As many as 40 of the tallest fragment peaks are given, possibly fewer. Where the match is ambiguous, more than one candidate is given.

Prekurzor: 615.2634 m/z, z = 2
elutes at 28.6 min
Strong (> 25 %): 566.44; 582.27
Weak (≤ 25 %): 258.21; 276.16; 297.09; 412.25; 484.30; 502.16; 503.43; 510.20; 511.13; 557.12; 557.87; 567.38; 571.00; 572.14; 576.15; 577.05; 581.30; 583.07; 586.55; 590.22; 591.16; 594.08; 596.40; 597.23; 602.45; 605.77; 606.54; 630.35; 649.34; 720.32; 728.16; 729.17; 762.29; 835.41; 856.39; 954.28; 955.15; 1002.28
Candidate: RAS[Phospho]DAFPEEK, probability 0.99
Modified residues: phosphorylation on S3
Monoisotopic mass: 1228.5125 Da
Precursor error: -0.2 ppm
Share of listed intensity explained: 61%
Bond coverage: 4 of 9
From protein: Breast cancer type 1 susceptibility protein homolog (Brca1, P48754)
Taxon: Mus musculus
Ions assigned:
- y4, 502.16
- y6, 720.32
- b4, 510.20
- b5, 581.30
- b6, 728.16
- b8, 954.28
- b3-H3PO4, 297.09
- b4-H3PO4, 412.25
- b6-H3PO4, 630.35
- b8-H3PO4, 856.39
- precursor-H3PO4^2, 566.44
- b6 isotope, 729.17
- b8 isotope, 955.15

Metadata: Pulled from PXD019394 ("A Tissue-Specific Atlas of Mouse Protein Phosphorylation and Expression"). The sample was obtained from Mus musculus. Sample details: run type: fraction series; material: testis; extract: phosphopeptides, SCX-IMAC enrichment; fraction: 10. Cleavage enzyme: trypsin. Instrument = LTQ Orbitrap; fragmentation = CID. Fragment tolerance: 0.5 m/z.